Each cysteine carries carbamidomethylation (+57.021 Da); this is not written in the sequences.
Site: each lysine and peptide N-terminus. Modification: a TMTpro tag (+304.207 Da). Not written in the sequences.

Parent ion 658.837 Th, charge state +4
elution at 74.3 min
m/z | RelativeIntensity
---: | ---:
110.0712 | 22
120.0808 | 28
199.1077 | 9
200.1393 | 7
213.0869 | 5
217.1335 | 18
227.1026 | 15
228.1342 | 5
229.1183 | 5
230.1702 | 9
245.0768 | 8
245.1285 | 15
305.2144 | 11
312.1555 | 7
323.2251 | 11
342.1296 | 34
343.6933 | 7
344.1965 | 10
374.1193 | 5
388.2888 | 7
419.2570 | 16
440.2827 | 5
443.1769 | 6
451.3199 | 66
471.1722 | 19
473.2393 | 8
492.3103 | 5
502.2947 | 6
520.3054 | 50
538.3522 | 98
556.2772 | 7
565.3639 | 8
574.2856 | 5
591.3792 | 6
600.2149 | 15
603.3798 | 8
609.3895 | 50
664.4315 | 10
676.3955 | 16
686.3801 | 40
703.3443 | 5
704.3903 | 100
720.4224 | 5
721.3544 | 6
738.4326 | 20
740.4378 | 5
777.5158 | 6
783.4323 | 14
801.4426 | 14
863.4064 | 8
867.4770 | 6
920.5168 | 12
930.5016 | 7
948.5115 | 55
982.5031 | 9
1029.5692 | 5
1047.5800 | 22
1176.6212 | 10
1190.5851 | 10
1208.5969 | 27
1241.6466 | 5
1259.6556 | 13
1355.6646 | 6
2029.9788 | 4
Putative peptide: NTPSPFVETFPEDEEASK
P(correct): 0.99
Mods: only the fixed ones
Calculated monoisotopic mass: 2631.3201 Da
Cleavages seen: 16 of 17
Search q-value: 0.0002
Protein: Glutamate--cysteine ligase catalytic subunit (Gclc, P19468)
Residues: 212-229
Species: Rattus norvegicus
Residues whose order the peaks leave open: P3-S4
Fragment ions: 704.3903 b(4) | 538.3522 y(2) | 451.3199 y(1) | 948.5115 b(6) | 520.3054 b(2) | 609.3895 y(3) | 686.3801 b(4)-H2O | 342.1296 internal PED | 120.0808 Imm-F | 1208.5969 y(8) | 1047.5800 b(7) | 738.4326 y(4) | 471.1722 internal PEDE | 217.1335 internal PF-CO | 419.2570 b(1) | 676.3955 a(4) | 227.1026 internal PE | 600.2149 internal PEDEE | 245.1285 internal PF | 801.4426 b(5) | 783.4323 b(5)-H2O | 1259.6556 b(9)-H2O | 920.5168 a(6) | 305.2144 cleaved tag | 1176.6212 b(8) | 344.1965 internal PFV | 1190.5851 y(8)-H2O | 982.5031 y(6) | 199.1077 internal TP | 473.2393 internal PFVE | 245.0768 internal ED | 556.2772 y(7)(2+) | 930.5016 b(6)-H2O | 721.3544 internal PFVETF | 591.3792 y(3)-H2O | 867.4770 y(5) | 502.2947 b(2)-H2O | 1355.6646 y(9) | 229.1183 internal VE | 374.1193 internal EDE | 720.4224 y(4)-H2O | 1029.5692 b(7)-H2O | 492.3103 a(2) | 574.2856 internal PFVET

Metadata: Biological source: Rattus norvegicus. Sample conditions: material: hippocampus; time: young adult (8 weeks old at start); tmt mix: ethanol gavage and water gavage rats; fraction: 16. The peptides result from digestion with trypsin. Acquisition instrument: Q Exactive HF.